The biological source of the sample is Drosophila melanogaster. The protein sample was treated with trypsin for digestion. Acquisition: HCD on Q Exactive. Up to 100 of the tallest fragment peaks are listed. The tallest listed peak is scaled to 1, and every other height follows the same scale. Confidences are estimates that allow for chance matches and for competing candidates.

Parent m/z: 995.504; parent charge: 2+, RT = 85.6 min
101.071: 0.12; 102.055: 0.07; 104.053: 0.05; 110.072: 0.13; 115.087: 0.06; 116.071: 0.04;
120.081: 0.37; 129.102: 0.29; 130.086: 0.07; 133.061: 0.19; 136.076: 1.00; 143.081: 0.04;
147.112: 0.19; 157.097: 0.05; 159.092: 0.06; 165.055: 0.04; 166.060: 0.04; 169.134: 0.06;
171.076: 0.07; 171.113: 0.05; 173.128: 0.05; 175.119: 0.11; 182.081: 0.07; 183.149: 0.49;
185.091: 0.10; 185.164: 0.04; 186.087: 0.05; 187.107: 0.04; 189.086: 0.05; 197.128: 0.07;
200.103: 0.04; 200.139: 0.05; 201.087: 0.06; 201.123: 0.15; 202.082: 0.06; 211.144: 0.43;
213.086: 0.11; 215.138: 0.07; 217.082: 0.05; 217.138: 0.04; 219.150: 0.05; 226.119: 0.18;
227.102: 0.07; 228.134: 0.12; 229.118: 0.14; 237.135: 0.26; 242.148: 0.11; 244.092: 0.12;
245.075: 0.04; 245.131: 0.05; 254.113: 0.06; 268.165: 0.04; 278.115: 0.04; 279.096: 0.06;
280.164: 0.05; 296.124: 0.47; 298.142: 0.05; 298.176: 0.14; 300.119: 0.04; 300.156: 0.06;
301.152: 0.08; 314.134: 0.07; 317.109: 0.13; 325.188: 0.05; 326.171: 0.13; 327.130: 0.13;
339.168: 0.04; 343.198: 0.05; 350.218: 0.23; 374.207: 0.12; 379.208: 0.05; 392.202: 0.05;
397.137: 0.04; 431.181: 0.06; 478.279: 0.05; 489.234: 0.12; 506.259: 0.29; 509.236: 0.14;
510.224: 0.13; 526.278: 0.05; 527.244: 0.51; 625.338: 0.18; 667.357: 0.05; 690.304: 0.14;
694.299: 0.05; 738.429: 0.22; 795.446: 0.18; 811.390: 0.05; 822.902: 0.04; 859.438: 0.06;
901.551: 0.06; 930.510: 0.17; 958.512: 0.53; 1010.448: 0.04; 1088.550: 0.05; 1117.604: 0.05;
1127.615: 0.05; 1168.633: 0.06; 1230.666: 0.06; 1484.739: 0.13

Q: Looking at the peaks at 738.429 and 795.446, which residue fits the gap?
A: The spacing of 57.017 matches glycine (G), whose residue mass is 57.021.

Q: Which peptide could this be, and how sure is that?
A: VHLQFLGYPISNDPLYN
Estimated probability: 0.99

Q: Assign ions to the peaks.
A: y1 = 133.06 | y2 = 296.12 | y4 = 506.26 | b2 = 237.14 | b3 = 350.22 | b4 = 478.28 | b5 = 625.34 | b6 = 738.43 | b7 = 795.45 | b8 = 958.51 | b10 = 1168.63 | b13 = 1484.74 | y2-H2O = 278.12 | y2-NH3 = 279.10 | y4-NH3 = 489.23 | int(PIS-H2O) = 280.16 | int(PIS) = 298.18 | int(SND) = 317.11 | int(DPL) = 326.17 | int(NDP) = 327.13 | int(YPI) = 374.21 | int(HLQ) = 379.21 | int(HLQF) = 526.28 | int(PISND) = 527.24 | Q immonium = 101.07 | H immonium = 110.07 | F immonium = 120.08 | Y immonium = 136.08

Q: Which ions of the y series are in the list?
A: y1, y2 and y4.